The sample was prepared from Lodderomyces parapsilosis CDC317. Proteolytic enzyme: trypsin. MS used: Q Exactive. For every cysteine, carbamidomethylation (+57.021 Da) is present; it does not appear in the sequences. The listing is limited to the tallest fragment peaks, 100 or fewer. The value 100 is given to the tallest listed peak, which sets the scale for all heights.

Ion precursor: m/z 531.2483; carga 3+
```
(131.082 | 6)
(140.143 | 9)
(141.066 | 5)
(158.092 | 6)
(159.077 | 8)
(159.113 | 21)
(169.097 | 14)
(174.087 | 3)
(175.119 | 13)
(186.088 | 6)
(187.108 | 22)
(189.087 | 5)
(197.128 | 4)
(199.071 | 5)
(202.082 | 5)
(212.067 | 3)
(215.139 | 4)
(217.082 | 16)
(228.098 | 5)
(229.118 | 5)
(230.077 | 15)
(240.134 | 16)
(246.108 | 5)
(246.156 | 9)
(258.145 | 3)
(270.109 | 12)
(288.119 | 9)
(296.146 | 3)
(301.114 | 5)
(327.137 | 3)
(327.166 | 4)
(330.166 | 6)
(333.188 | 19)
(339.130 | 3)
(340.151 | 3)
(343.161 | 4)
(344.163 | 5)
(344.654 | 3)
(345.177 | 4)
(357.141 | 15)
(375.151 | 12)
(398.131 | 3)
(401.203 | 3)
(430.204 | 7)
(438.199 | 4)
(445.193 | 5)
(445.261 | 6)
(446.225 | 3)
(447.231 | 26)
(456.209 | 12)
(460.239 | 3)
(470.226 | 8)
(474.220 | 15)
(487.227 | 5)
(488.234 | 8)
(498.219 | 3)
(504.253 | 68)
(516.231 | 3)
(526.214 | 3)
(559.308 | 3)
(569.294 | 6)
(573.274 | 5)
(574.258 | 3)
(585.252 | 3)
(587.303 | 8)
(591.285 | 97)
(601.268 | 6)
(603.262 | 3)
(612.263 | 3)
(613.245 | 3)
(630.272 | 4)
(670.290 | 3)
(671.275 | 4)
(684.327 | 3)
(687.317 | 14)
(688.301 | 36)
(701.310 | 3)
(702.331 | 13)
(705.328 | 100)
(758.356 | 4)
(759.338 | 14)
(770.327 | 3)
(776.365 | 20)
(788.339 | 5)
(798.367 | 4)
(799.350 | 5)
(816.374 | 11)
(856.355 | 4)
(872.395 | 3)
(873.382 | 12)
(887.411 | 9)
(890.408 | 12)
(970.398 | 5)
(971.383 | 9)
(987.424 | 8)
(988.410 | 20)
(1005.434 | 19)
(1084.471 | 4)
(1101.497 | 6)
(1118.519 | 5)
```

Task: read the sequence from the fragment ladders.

Precursor m/z = 531.2483, charge = 3+, neutral mass = 1590.723 Da.

Starting from water plus a proton (19.018), the y series reads from the C-terminus:
y1 175.119: +156.101 = R
y2 246.156: +71.037 = A
y3 333.188: +87.032 = S
y4 447.231: +114.043 = N
y5 504.253: +57.022 = G
y6 591.285: +87.032 = S
y7 705.328: +114.043 = N
y8 776.365: +71.037 = A
y9 890.408: +114.043 = N
y10 1005.434: +115.026 = D
y11 1118.519: +113.085 = L/I
Going from the last y ion to the whole peptide (MH+): 473.21 = a stretch of undetermined residues

b ladder, read from the N-terminal end, beginning with a proton (1.007):
b2 187.108: +186.101 = a gap consistent with S + V
b3 258.145: +71.037 = A
b4 345.177: +87.032 = S
b5 474.220: +129.043 = E
b6 587.303: +113.083 = L/I
b7 702.331: +115.028 = D
b8 816.374: +114.043 = N
b9 887.411: +71.037 = A

The steps fix <186.101>ASELDNANSGNSAR, where a mass stands for residues that they leave open. L is written for L/I.

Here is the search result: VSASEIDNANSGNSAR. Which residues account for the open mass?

- VS: calculated 186.100, observed 186.101
Its calculated mass is 1590.723 Da, and the precursor gives 1590.723.

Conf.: 0.99
Peaks accounted for:
* 705.328 = y7
* 591.285 = y6
* 504.253 = y5
* 688.301 = y7-17
* 447.231 = y4
* 187.108 = b2
* 159.113 = a2
* 776.365 = y8
* 988.410 = y10-17
* 333.188 = y3
* 1005.434 = y10
* 240.134 = b3-18
* 217.082 = internal-SE
* 474.220 = b5
* 230.077 = internal-DN
* 169.097 = b2-18
* 759.338 = y8-17
* 687.317 = y7-18
* 175.119 = y1
* 702.331 = b7
* 375.151 = internal-SASE
* 890.408 = y9
* 456.209 = b5-18
* 270.109 = internal-ASE-18
* 873.382 = y9-17
* 816.374 = b8
* 288.119 = internal-ASE
* 246.156 = y2
* 887.411 = b9
* 159.077 = internal-SA
* 987.424 = y10-18
* 587.303 = b6
* 430.204 = y4-17
* 1101.497 = y11-17
* 186.088 = internal-NA
* 569.294 = b6-18
* 131.082 = internal-SA-28
* 330.166 = internal-SEI
* 158.092 = y1-17
* 199.071 = internal-SE-18
* 228.098 = internal-SAS-18
* 141.066 = internal-SA-18
* 189.087 = internal-SE-28
* 301.114 = internal-DNA
* 445.193 = internal-SEID
* 487.227 = y5-17
* 344.163 = y7-18(2+)
* 1118.519 = y11
* 799.350 = b8-17
* 573.274 = y6-18
* 202.082 = internal-NS
* 246.108 = internal-SAS
* 229.118 = internal-ID
* 758.356 = y8-18
* 343.161 = internal-IDN
* 327.166 = b4-18
* 345.177 = b4
* 798.367 = b8-18
* 574.258 = y6-17
* 872.395 = y9-18
* 446.225 = a5
* 296.146 = y6(2+)
* 401.203 = internal-ASEI
* 174.087 = internal-NS-28
* 344.654 = y7-17(2+)
* 258.145 = b3
* 559.308 = a6